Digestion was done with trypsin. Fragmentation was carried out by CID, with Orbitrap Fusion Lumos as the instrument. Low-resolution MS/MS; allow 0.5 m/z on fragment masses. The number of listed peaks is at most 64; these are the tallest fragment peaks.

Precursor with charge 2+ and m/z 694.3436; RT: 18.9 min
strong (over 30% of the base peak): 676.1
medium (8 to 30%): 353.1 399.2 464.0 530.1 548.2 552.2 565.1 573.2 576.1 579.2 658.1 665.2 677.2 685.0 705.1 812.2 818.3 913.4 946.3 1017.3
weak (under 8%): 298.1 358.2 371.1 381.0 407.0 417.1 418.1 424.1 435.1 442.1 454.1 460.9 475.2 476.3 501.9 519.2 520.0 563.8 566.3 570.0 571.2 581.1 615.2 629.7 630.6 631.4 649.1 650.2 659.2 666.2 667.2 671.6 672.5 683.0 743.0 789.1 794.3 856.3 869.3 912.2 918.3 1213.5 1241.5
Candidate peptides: {"ELQAQLEGTENR": "99%"}
Molecular formula: C56H94N18O23
Bonds covered: 9 of 11
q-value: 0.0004
Measured neutral mass: 1386.673 Da
Peak assignments: 353.1 (b3-H2O or y6++), 371.1 (b3), 424.1 (b4-H2O), 442.1 (b4), 519.2 (y4), 552.2 (b5-H2O), 570.0 (b5), 573.2 (y10++), 576.1 (y5), 629.7 (y11++), 665.2 (b6-H2O), 685.0 (parent-H2O++), 705.1 (y6), 794.3 (b7-H2O), 812.2 (b7), 818.3 (y7), 869.3 (b8), 946.3 (y8), 1017.3 (y9), 1213.5 (b11), 1241.5 (y11-NH3)